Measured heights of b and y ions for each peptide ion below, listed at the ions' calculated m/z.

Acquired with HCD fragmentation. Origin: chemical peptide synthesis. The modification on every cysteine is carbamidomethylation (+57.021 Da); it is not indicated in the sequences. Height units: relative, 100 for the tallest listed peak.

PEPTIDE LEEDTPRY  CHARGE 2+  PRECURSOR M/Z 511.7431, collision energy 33
182.081	11	y1
243.134	34	b2
338.182	2	y2
435.235	26	y3
536.283	38	y4
651.310	27	y5
780.352	100	y6
909.395	45	y7

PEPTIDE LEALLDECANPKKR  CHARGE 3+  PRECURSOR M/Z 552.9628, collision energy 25
175.119	1	y1
243.134	26	b2
314.171	11	b3
427.255	3	b4
501.761	5	y8(2+)
559.275	13	y9(2+)
615.817	32	y10(2+)
642.405	4	y5
672.359	21	y11(2+)
707.877	100	y12(2+)
713.442	2	y6
772.398	25	y13(2+)
873.472	2	y7
1117.542	2	y9

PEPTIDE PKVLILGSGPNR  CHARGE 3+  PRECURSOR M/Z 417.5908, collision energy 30
193.611	7	y3(2+)
219.657	4	b4(2+)
222.122	4	y4(2+)
226.155	30	b2
276.199	5	b5(2+)
289.162	5	y2
325.223	25	b3
350.690	2	y7(2+)
386.215	26	y3
438.307	32	b4
443.236	25	y4
513.309	2	y10(2+)
530.268	12	y5
551.392	18	b5
577.356	5	y11(2+)
587.290	32	y6
700.374	100	y7
813.458	7	y8
926.542	4	y9

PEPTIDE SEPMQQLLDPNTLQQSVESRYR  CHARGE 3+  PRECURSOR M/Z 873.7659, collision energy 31
175.119	2	y1
217.082	3	b2
314.135	2	b3
581.315	3	y4
789.405	100	y13(2+)
846.919	9	y14(2+)
903.461	13	y15(2+)
960.003	11	y16(2+)
1024.032	9	y17(2+)
1024.517	11	y8
1088.061	6	y18(2+)
1153.582	3	y19(2+)
1202.108	2	y20(2+)

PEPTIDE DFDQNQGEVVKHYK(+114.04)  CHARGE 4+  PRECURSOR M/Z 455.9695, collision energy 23
261.156	9	y1
263.103	46	b2
339.522	3	y7(3+)
358.529	5	y8(3+)
378.130	14	b3
394.724	9	y5(2+)
401.216	6	y9(3+)
424.219	10	y2
439.230	7	y10(3+)
444.259	30	y6(2+)
481.916	14	y11(3+)
506.188	9	b4
508.780	32	y7(2+)
520.258	46	y12(3+)
537.291	100	y8(2+)
561.278	8	y3
569.281	6	y13(3+)
601.320	25	y9(2+)
620.231	9	b5
658.341	76	y10(2+)
689.373	7	y4
722.371	3	y11(2+)
788.441	6	y5
887.510	3	y6
1073.574	2	y8

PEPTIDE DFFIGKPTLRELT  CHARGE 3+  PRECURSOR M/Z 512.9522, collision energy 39
120.066	4	y1
263.103	20	b2
410.171	2	b3
415.243	13	y7(2+)
479.290	2	y8(2+)
507.801	3	y9(2+)
518.293	4	y4
564.343	3	y10(2+)
631.377	6	y5
637.877	2	y11(2+)
711.411	2	y12(2+)
732.425	11	y6
829.478	100	y7
957.573	2	y8
1014.594	20	y9

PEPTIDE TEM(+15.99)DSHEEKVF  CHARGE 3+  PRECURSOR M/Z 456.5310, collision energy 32
166.086	100	y1
231.098	27	b2
265.155	26	y2
378.133	4	b3
393.250	9	y3
394.701	13	y6(2+)
438.217	30	y7(2+)
495.730	29	y8(2+)
522.292	6	y4
552.219	5	b9(2+)
569.248	44	y9(2+)
633.769	7	y10(2+)
651.335	16	y5
788.394	9	y6
990.453	5	y8

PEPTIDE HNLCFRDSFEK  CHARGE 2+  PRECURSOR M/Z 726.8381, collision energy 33
147.113	29	y1
252.109	100	b2
276.155	11	y2
365.193	11	b3
423.224	4	y3
510.256	21	y4
515.730	7	b8(2+)
589.264	14	b9(2+)
625.283	7	y5
653.785	39	b10(2+)
658.309	32	y10(2+)
781.384	7	y6
928.452	7	y7
943.420	18	b7
1030.452	7	b8
1088.483	43	y8
1177.521	7	b9
1201.567	71	y9
1306.563	11	b10
1315.610	71	y10

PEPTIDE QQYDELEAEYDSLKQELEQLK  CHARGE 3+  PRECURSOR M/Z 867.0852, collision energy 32
147.113	47	y1
257.124	42	b2
260.197	58	y2
388.255	32	y3
420.188	14	b3
508.293	27	y8(2+)
517.298	32	y4
608.351	22	y10(2+)
630.382	32	y5
665.864	20	y11(2+)
747.396	46	y12(2+)
811.917	36	y13(2+)
847.436	100	y14(2+)
887.483	59	y7
911.957	98	y15(2+)
968.499	66	y16(2+)
1015.578	51	y8
1033.020	39	y17(2+)
1090.534	39	y18(2+)
1106.500	17	b18(2+)
1128.662	17	y9
1172.066	44	y19(2+)
1215.694	27	y10
1330.721	27	y11
1493.785	22	y12
1622.827	10	y13
1693.864	7	y14

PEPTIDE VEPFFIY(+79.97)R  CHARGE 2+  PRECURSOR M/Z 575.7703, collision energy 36
175.119	14	y1
229.118	14	b2
413.188	2	y5(2+)
418.149	14	y2
461.715	17	y6(2+)
531.233	30	y3
678.301	100	y4
825.370	68	y5
922.422	60	y6

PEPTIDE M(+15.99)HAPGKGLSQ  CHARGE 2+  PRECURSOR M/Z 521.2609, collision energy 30
147.076	16	y1
234.108	21	y2
285.102	63	b2
356.139	64	b3
447.743	10	y9(2+)
448.226	8	b9(2+)
686.383	100	y7
757.420	53	y8
808.413	11	b8
895.445	5	b9

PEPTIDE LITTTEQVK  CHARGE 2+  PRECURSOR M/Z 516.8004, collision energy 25
147.113	2	y1
227.175	30	b2
328.223	4	b3
403.716	4	y7(2+)
460.258	1	y8(2+)
503.282	2	y4
604.330	7	y5
705.378	12	y6
806.425	100	y7
919.509	4	y8

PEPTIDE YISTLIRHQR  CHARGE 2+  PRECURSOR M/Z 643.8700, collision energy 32
175.119	100	y1
277.155	38	b2
303.178	17	y2
364.187	7	b3
440.236	42	y3
462.280	8	y7(2+)
465.234	8	b4
505.796	22	y8(2+)
562.338	8	y9(2+)
578.318	8	b5
596.338	8	y4
691.403	4	b6
709.422	5	y5
847.504	18	b7
984.562	10	b8
1010.585	17	y8
1112.621	30	b9